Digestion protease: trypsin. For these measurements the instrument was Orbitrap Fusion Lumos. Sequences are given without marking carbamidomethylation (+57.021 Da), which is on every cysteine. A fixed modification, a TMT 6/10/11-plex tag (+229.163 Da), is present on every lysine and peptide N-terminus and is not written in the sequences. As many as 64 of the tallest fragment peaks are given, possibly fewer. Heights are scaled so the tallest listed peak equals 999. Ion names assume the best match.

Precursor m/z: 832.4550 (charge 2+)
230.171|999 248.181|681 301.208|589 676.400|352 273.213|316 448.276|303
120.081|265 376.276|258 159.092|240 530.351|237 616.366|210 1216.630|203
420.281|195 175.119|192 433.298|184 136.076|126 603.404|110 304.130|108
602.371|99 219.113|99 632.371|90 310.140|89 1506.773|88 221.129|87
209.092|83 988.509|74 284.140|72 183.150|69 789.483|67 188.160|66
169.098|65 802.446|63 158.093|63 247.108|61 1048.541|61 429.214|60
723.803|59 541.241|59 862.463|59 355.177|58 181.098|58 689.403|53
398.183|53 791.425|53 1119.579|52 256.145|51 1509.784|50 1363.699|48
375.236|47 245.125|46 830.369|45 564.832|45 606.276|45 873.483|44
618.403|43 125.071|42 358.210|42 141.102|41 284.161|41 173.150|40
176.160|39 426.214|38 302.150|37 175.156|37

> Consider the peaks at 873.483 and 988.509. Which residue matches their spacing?
With a residue mass of 115.027, aspartate (D) matches the gap of 115.026.

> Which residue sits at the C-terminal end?
Arginine, R.

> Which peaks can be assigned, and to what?
175.119 is y1; 375.236 is y3; 676.400 is y6; 791.425 is y7; 862.463 is y8; 1048.541 is y9; 1119.579 is y10; 1216.630 is y11; 1363.699 is y12; 301.208 is b1; 448.276 is b2; 616.366 is b4; 802.446 is b5; 873.483 is b6; 988.509 is b7; 158.093 is y1-NH3; 245.125 is y2-NH3; 358.210 is y3-NH3; 273.213 is a1; 420.281 is a2; 141.102 is int(PA-CO); 169.098 is int(PA); 355.177 is int(PAW); 426.214 is int(PAWA); 541.241 is int(PAWAD); 120.081 is imm. F; 159.092 is imm. W; 230.171 is whole tag

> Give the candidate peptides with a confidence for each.
* AFPAWADTSILSR [very high, 99%]

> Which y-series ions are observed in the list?
y1, y3, y6, y7, y8, y9, y10, y11 and y12.

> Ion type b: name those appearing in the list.
b1, b2, b4, b5, b6 and b7.